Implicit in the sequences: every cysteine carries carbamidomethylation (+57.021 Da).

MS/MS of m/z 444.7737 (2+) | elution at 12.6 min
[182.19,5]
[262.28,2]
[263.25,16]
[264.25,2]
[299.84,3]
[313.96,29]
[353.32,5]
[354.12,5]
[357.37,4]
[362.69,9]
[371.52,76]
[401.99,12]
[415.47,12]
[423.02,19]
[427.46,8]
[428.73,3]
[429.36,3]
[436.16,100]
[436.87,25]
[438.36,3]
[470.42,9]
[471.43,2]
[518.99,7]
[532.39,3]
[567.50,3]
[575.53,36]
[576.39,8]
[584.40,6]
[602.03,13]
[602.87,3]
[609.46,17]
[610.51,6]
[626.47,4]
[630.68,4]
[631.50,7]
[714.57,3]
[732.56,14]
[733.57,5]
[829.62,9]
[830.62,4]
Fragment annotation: 263.25 y2, 532.39 y4, 631.50 y5, 732.56 y6, 357.37 b3, 470.42 b4, 626.47 b5, 313.96 b5++, 714.57 y6-H2O, 609.46 b5-NH3, 436.16 precursor-H2O++, 471.43 b4 iso1, 610.51 b5-NH3 iso1, 733.57 y6 iso1
Peptide call: RTVIRPF
Certainty: 0.99
PTMs: none; Calculated mass: 887.5341 Da; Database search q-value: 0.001; Protein: Galectin-3-binding protein (LGALS3BP, Q08380); Residues: 570-576; Organism: Homo sapiens; Neutral mass: 887.533 Da; Order not shown by the fragments: P6-F7

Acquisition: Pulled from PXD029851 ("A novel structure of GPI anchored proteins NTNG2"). The material is from Homo sapiens. Sample conditions: strain: Expi293F; material: purified protein from PI-PLC-released cell supernatant; genotype: transient expression of HA-NTNG2; extract: HA affinity purification, in-gel chymotrypsin digest. Proteins were proteolysed with chymotrypsin. Spectrometer: LTQ Orbitrap Velos. Expect fragment mass errors of up to 0.5 m/z.